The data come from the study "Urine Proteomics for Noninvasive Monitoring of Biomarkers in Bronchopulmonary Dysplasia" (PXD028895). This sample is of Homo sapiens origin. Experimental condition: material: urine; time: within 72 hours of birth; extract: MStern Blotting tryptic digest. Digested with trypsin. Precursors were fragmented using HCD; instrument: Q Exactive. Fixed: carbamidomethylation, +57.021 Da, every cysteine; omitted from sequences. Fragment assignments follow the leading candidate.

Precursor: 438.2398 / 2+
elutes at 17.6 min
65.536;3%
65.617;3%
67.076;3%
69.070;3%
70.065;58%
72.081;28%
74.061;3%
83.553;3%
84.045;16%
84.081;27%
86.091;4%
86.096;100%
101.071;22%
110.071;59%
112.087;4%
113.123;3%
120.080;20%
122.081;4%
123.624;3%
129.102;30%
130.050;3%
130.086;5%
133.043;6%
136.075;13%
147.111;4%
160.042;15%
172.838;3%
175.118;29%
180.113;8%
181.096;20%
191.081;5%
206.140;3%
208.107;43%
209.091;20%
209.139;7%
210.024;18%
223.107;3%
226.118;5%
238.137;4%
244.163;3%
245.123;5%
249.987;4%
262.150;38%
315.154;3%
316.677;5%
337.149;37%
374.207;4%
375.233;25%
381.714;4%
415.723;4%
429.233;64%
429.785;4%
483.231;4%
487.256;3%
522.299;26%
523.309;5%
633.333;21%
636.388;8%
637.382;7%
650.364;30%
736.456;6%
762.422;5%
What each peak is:
y1 +R: 175.12
y2 +S: 262.15
y3 +I: 375.23
y4 +F: 522.30
y5 +Q: 650.36
y6^2+ +P: 374.21
b2 +QP: 226.12
y2-NH3: 245.12
y5-NH3: 633.33
y5-H2O^2+: 316.68
b2-H2O: 208.11
b2-NH3: 209.09
b3-NH3: 337.15
b4-H2O: 483.23
a1: 101.07
p-H2O^2+: 429.23
P immonium: 70.07
Q-NH3 immonium: 84.05
L/I immonium: 86.10
R-NH3 immonium: 112.09
F immonium: 120.08
Candidate: QPQFISR
P(correct): 99%
Elemental formula: C39H62N12O11 | Theoretical neutral mass: 874.4661 Da | Intensity explained: 62% | Bonds covered: 6 of 6